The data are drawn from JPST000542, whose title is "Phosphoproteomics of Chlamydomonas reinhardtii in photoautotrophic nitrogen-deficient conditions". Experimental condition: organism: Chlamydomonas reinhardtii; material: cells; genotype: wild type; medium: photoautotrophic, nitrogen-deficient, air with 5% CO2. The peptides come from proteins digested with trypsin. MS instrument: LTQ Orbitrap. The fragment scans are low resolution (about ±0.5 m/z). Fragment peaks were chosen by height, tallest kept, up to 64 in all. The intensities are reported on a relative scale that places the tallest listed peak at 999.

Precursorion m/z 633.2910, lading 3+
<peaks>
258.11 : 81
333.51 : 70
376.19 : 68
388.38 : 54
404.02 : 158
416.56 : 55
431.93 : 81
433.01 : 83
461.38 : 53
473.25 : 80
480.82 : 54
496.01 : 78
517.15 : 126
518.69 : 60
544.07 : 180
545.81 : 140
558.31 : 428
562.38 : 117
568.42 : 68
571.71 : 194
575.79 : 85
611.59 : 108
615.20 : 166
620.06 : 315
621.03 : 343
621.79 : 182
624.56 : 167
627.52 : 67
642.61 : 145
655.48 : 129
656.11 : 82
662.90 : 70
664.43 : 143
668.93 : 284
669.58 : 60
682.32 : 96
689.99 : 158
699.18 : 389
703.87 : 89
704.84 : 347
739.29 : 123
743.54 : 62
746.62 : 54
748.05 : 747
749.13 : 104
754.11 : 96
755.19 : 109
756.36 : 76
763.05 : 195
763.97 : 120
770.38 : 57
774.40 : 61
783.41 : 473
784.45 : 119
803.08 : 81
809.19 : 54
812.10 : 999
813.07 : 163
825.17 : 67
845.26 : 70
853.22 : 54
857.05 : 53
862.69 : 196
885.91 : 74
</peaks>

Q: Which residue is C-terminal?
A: That is arginine (R).

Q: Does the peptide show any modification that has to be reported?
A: Yes, it is modified: phosphorylation on S11.

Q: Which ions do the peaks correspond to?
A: {"b3-H2O": 258.11, "b5": 404.02, "y8 2+": 431.93, "b6-H2O": 473.25, "y5": 517.15, "b12-H2O 2+ or y17-H3PO4 3+": 558.31, "b7": 562.38, "y10 2+": 571.71, "y12-H3PO4 2+": 620.06, "b14-H3PO4 2+": 642.61, "y13-H3PO4 2+": 655.48, "y6": 664.43, "y12 2+": 668.93, "b14-H2O 2+": 682.32, "y14-H3PO4 2+": 699.18, "y14 2+": 748.05, "y16-H3PO4 2+": 763.05, "y15 2+": 783.41, "y16 2+": 812.10, "b18 2+ or y8": 862.69}

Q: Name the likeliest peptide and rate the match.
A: AGFGASAGHLS[Phospho]PTFGEGVR, probability 0.98